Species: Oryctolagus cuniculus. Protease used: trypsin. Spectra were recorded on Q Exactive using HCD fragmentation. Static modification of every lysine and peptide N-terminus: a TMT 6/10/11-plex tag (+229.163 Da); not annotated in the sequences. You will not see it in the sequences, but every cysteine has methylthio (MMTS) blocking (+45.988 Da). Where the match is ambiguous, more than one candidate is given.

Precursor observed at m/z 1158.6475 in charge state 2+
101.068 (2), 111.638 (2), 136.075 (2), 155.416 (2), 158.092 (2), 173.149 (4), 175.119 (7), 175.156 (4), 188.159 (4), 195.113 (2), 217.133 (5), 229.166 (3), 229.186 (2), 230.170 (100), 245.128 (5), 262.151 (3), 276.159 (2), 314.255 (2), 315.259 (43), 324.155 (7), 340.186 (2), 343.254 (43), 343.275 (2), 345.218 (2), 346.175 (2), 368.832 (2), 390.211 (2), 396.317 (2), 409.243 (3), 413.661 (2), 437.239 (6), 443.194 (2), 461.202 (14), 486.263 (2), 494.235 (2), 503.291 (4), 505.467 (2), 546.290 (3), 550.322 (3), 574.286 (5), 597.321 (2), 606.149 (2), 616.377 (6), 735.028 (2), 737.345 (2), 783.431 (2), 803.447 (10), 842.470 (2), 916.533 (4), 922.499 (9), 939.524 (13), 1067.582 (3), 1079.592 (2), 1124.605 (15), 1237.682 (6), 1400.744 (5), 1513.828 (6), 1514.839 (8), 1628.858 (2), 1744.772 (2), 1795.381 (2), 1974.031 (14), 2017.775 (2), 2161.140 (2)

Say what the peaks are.
175.12 -> y1 +R, 262.15 -> y2 +S, 390.21 -> y3 +Q, 503.29 -> y4 +L, 616.38 -> y5 +I, 842.47 -> y7 +PE, 939.52 -> y8 +P, 1067.58 -> y10 +GA, 1124.61 -> y11 +G, 1237.68 -> y12 +I, 1400.74 -> y13 +Y, 1513.83 -> y14 +I, 1628.86 -> y15 +D, 1974.03 -> y18 +PFT, 343.25 -> b1 +I, 803.45 -> b5, 916.53 -> b6 +I, 1079.59 -> b7 +Y, 158.09 -> y1-17, 245.13 -> y2-17, 486.26 -> y4-17, 922.50 -> y8-17, 315.26 -> a1, 195.11 -> internal PP, 324.16 -> internal PPE, 340.19 -> internal PEI, 346.18 -> internal PFT, 437.24 -> internal PPEI, 461.20 -> internal PFTD, 550.32 -> internal PPEIL, 574.29 -> internal PFTDI, 737.35 -> internal PFTDIY, 136.08 -> imm Y, 230.17 -> intact tag, 1514.84 -> y14 isotope

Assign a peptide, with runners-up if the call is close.
1) IPFTDIYIGGAPPEILQSR, very high, 99%

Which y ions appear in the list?
y1, y2, y3, y4, y5, y7, y8, y10, y11, y12, y13, y14, y15 and y18.

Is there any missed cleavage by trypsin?
None were missed.

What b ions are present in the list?
b1, b5, b6 and b7.

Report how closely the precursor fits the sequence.
Calculated m/z: 1158.6437; error: +3.3 ppm.